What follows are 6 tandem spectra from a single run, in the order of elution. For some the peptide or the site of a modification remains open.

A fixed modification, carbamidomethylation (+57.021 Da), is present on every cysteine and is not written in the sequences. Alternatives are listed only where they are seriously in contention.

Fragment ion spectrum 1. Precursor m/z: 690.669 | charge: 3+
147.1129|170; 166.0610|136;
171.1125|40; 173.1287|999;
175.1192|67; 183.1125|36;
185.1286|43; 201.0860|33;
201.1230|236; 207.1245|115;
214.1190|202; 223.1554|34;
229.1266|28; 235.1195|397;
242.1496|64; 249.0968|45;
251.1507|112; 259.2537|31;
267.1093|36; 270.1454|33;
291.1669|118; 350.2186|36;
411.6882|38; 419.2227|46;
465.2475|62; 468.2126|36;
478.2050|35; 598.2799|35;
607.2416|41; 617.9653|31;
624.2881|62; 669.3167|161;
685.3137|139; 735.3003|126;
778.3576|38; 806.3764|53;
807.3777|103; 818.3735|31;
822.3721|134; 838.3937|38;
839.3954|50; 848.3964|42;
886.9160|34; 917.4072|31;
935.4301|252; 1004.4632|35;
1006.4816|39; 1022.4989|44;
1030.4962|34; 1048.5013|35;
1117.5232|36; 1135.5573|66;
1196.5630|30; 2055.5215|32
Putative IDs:
1. SLPHENEQLSLH(ox)SYQGSK	0.50
Measured neutral mass: 2068.985 Da
Peak identities: y1 (147.1129); y3 (291.1669); y4 (419.2227); y6 (669.3167); y7 (822.3721); y7(2+) (411.6882); y9 (1022.4989); y14(2+) (818.3735); y15(2+) (886.9160); b2 (201.1230); b7 (807.3777); b8 (935.4301); b8(2+) (468.2126); b9 (1048.5013); b10 (1135.5573); y9-H2O (1004.4632); b2-H2O (183.1125); b8-H2O (917.4072); b9-H2O (1030.4962); b10-H2O (1117.5232); a2 (173.1287); int PH-CO (207.1245); int PH (235.1195); int QL (242.1496); int HE-H2O (249.0968); int HE (267.1093); int PHEN (478.2050); int PHENE (607.2416); int PHENEQ (735.3003)

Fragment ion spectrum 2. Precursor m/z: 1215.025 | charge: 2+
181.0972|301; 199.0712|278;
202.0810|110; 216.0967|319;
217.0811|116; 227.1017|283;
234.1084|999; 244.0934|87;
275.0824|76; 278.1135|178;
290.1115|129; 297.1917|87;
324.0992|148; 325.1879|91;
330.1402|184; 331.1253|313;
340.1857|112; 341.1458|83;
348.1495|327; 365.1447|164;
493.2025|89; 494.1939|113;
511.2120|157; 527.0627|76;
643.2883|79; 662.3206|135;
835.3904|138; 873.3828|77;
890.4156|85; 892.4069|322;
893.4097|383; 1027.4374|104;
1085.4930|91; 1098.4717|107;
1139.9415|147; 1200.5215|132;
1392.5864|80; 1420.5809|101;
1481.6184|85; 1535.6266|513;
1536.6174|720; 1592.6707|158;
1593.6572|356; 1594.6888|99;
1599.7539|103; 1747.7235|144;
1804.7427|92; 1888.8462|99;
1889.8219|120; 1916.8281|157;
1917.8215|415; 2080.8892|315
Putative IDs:
1. YCGGPELLGHDGYDGPGGLYNSQ picked at isotope +3	0.90
Calculated mass: 2425.0281 Da; Intensity explained: 54%; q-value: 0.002; Measured neutral mass: 2428.035 Da (M+3 peak)
Peak identities: y2 (234.1084); y3 (348.1495); y4 (511.2120); y8 (835.3904); y9 (892.4069); y15 (1536.6174); b2 (324.0992); b8 (890.4156); y2-H2O (216.0967); y2-NH3 (217.0811); y3-H2O (330.1402); y3-NH3 (331.1253); y4-H2O (493.2025); y4-NH3 (494.1939); y17-NH3(2+) (873.3828); int NS (202.0810); int PE (227.1017); int YN (278.1135); int PGGL (325.1879); int PEL (340.1857); int GGPE (341.1458); int YNS (365.1447); y9 iso1 (893.4097)

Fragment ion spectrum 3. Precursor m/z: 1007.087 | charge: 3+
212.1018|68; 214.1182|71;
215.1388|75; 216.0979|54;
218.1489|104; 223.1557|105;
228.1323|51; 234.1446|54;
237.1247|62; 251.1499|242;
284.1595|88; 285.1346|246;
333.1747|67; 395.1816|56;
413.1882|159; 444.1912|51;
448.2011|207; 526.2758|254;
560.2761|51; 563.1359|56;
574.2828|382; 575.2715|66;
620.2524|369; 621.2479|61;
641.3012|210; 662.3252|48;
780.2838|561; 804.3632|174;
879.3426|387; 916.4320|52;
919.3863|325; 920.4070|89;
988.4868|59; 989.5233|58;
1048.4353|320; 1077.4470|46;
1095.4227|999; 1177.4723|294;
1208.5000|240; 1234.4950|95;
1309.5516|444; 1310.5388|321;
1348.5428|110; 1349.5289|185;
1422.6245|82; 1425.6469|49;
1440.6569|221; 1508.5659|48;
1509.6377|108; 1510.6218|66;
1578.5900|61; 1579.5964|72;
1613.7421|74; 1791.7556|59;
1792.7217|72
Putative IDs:
1. HFQIDYDEEGNCSLTISEVCGDDDAK picked at isotope +2	0.95
Calculated mass: 3016.2339 Da; Intensity explained: 68%; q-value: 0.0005; Measured neutral mass: 3018.239 Da (M+2 peak)
Peak identities: y2 (218.1489); y3 (333.1747); y4 (448.2011); y6 (620.2524); y7 (780.2838); y8 (879.3426); y10 (1095.4227); y11 (1208.5000); y12 (1309.5516); y13 (1422.6245); b2 (285.1346); b3 (413.1882); b4 (526.2758); b5 (641.3012); b6 (804.3632); b7 (919.3863); b8 (1048.4353); b9 (1177.4723); b10 (1234.4950); b11 (1348.5428); b12 (1508.5659); b3-H2O (395.1816); b13-NH3 (1578.5900); b15-NH3 (1792.7217); int LT (215.1388); b13-NH3 iso1 (1579.5964)

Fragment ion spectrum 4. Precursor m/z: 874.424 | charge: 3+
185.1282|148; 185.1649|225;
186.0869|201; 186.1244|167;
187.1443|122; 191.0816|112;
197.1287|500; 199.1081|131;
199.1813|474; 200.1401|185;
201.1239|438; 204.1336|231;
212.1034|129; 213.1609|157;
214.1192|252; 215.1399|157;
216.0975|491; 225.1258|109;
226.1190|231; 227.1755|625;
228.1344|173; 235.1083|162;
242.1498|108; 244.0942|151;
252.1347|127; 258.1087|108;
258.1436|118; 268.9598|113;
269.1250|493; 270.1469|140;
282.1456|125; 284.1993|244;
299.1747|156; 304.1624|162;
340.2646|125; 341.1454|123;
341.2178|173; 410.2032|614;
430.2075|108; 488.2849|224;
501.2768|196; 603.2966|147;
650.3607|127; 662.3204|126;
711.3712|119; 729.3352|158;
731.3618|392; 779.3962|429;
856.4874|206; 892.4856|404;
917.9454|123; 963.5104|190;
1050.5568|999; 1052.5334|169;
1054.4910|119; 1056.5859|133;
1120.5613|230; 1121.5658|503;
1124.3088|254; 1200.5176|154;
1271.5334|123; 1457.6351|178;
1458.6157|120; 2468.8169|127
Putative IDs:
1. LSSESNSHEGATAGEISALEEAFRK picked at isotope +1	0.90
Calculated mass: 2619.2413 Da; Intensity explained: 23%; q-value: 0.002; Measured neutral mass: 2620.250 Da (M+1 peak)
Peak identities: y5 (650.3607); y6 (779.3962); y7 (892.4856); y8 (963.5104); y9 (1050.5568); b2 (201.1239); b12 (1200.5176); b13 (1271.5334); b15 (1457.6351); b3-H2O (270.1469); int EGA (258.1087)

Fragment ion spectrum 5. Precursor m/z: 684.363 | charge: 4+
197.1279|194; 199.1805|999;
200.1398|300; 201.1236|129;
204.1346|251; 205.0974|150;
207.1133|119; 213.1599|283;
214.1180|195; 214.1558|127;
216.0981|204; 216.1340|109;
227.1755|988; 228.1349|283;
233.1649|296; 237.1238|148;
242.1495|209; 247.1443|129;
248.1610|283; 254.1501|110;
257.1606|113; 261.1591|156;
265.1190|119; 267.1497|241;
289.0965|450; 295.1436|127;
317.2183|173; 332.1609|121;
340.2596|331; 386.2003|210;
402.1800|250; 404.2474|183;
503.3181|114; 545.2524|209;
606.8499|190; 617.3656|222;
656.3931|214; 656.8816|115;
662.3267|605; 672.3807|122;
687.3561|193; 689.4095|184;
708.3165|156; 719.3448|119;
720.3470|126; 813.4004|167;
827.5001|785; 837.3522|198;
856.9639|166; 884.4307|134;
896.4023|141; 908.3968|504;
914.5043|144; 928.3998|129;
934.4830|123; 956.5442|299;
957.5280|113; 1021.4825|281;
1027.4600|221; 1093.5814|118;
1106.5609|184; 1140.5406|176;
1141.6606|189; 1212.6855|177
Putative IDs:
1. SKEEAYEAICQLVAGKEPINVGVTK picked at isotope +1	0.99
Calculated mass: 2732.4055 Da; Intensity explained: 35%; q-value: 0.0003; Measured neutral mass: 2733.423 Da (M+1 peak)
Peak identities: y2 (248.1610); y4 (404.2474); y5 (503.3181); y6 (617.3656); y8 (827.5001); y9 (956.5442); y11 (1141.6606); y12 (1212.6855); y12(2+) (606.8499); y13(2+) (656.3931); y16(2+) (856.9639); b2 (216.1340); b5 (545.2524); b6 (708.3165); b7 (837.3522); b8 (908.3968); b9 (1021.4825); int VAG (228.1349); int AGK (257.1606); int AGKE (386.2003); int ICQ (402.1800)

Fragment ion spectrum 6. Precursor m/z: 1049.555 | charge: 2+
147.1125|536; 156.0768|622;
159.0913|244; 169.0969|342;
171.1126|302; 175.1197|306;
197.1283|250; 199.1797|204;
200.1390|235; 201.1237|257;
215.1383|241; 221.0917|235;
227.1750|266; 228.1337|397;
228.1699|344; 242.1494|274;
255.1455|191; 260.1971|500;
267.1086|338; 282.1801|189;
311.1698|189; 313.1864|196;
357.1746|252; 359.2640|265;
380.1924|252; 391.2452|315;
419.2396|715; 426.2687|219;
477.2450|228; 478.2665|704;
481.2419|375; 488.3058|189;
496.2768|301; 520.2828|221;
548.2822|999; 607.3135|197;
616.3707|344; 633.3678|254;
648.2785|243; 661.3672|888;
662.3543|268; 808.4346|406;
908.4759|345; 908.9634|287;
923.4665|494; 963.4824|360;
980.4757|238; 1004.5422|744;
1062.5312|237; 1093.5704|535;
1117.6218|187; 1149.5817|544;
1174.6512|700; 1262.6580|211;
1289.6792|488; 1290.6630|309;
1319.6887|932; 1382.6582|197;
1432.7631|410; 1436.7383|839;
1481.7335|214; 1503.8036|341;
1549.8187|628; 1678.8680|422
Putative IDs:
1. APLHEIFDGIGTMVQEVLK picked at isotope +1	0.99
Calculated mass: 2096.0976 Da; Intensity explained: 59%; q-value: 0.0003; Measured neutral mass: 2097.095 Da (M+1 peak)
Peak identities: y1 (147.1125); y2 (260.1971); y3 (359.2640); y4 (488.3058); y5 (616.3707); y9 (1004.5422); y10 (1117.6218); y11 (1174.6512); y12 (1289.6792); y13 (1436.7383); y14 (1549.8187); y15 (1678.8680); y16(2+) (908.4759); b2 (169.0969); b3 (282.1801); b4 (419.2396); b5 (548.2822); b6 (661.3672); b7 (808.4346); b8 (923.4665); b9 (980.4757); b10 (1093.5704); b13 (1382.6582); b14 (1481.7335); a4 (391.2452); a5 (520.2828); a6 (633.3678); int GI (171.1126); int VQ-CO (200.1390); int VQ (228.1337); int HE (267.1086); int VQE (357.1746); int LHE (380.1924); int PLHE (477.2450)

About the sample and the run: Sample organism: Taeniopygia guttata. The sample: run type: fraction series; extract: RIPA buffer protein extract, SDS-PAGE in-gel tryptic digest. The digest was prepared with trypsin. The fragmentation method was HCD, and the measurements were made on Q Exactive.